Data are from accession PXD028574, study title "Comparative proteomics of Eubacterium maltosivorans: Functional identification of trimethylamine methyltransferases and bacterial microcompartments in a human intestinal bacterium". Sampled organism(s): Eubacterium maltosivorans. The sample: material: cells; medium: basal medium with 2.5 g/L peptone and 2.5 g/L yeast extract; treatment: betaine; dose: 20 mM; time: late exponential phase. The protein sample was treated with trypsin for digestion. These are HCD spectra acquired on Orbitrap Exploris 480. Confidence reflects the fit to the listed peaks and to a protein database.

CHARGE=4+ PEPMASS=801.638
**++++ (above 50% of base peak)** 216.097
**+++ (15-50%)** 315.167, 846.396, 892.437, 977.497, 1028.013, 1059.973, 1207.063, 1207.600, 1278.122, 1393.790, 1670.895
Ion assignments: 216.097 b(2), 315.167 b(3), 892.437 y(8), 977.497 y(18) 2+, 1028.013 y(19) 2+
Likeliest peptide: SQVFSTAADNQTAVDIHVLQGEREMASGNK [60%]